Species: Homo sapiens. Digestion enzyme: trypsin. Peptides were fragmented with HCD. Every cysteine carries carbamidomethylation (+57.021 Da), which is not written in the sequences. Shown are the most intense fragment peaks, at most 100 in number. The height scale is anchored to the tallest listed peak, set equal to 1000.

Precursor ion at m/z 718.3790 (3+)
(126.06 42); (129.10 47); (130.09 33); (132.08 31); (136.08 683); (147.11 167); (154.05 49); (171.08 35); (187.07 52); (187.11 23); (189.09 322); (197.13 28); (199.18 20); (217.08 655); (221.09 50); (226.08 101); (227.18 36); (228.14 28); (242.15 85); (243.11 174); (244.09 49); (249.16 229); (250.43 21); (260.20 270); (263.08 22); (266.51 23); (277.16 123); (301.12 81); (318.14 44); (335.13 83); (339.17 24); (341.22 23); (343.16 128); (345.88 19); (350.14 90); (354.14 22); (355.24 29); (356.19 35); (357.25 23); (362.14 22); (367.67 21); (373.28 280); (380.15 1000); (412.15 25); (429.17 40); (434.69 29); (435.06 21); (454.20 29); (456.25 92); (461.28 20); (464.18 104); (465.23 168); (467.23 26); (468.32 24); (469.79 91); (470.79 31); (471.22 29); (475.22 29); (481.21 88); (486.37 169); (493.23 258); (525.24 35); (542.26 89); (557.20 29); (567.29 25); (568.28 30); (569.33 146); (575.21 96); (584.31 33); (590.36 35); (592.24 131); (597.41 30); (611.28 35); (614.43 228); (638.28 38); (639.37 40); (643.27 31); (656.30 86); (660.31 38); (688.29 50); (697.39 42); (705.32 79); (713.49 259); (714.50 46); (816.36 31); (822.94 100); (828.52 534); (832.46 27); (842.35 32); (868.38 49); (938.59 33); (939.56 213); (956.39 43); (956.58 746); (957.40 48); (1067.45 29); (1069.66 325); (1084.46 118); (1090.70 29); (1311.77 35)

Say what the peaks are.
y1	147.11
y2	260.20
y3	373.28
y4	486.37
y5	614.43
y6	713.49
y6^2	357.25
y7	828.52
y8	956.58
y9	1069.66
y11	1311.77
b2	217.08
b3	380.15
b4	493.23
b5	656.30
b7	842.35
b8	956.39
b9	1084.46
y1-18	129.10
y1-17	130.09
y8-17	939.56
y8-18^2	469.79
y10-18^2	590.36
b3-18	362.14
b4-18	475.22
b5-18	638.28
a2	189.09
a4	465.23
int(GE)	187.07
int(IL-28)	199.18
int(YG)	221.09
int(EN-18)	226.08
int(IL)	227.18
int(VQ)	228.14
int(QL)	242.15
int(NQ)	243.11
int(EN)	244.09
int(YI-28)	249.16
int(YI)	277.16
int(GEN)	301.12
int(QDV)	343.16
int(YGE)	350.14
int(QIL)	355.24
int(NQL)	356.19
int(GENQ)	429.17
int(LQDV)	456.25
int(YGEN)	464.18
int(QILL)	468.32
int(QDVQ)	471.22
immonium Y	136.08
b8 isotope	957.40

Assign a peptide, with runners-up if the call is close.
SEYIYGENQLQDVQILLK
Confidence: almost certain
Other possibilities: none

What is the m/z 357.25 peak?
m/z 357.25 = y6^2; the last 6 residues (VQILLK), charge 2+.

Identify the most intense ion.
The peak at m/z 380.15 comes from b3, that is, the first 3 residues (SEY), charge 1+.

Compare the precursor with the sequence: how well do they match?
Error +4.6 ppm vs. calculated m/z 718.3757.